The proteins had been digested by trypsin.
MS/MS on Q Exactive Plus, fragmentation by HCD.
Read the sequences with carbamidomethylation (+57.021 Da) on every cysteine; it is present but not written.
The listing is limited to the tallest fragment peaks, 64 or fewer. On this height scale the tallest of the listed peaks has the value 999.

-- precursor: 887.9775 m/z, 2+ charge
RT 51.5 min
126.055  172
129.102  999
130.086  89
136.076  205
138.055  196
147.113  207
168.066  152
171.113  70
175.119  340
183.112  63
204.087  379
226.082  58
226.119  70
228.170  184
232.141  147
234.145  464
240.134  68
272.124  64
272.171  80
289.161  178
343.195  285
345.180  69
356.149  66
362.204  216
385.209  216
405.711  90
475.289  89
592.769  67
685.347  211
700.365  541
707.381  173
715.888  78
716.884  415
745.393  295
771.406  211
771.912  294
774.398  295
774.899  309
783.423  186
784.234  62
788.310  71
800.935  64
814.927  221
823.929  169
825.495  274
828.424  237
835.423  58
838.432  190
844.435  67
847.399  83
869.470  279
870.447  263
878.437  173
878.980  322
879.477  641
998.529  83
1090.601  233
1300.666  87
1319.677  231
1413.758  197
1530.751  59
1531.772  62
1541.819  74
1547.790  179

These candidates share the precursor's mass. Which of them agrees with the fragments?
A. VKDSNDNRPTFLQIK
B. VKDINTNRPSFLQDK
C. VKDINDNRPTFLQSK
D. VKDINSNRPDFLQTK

Candidate C.

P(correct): 0.99
Peak identities: 147.113 y1; 234.145 y2; 362.204 y3; 475.289 y4; 1090.601 y9; 1319.677 y11; 716.884 y12^2; 1547.790 y13; 774.398 y13^2; 838.432 y14^2; 228.170 b2; 343.195 b3; 685.347 b6; 1300.666 b11; 1413.758 b12; 707.381 b12^2; 1541.819 b13; 771.406 b13^2; 814.927 b14^2; 129.102 y1-H2O; 130.086 y1-NH3; 345.180 y3-NH3; 1530.751 y13-NH3; 878.980 parent-H2O^2; 879.477 parent-NH3^2; 771.912 b13^2 isotope; 774.899 y13^2 isotope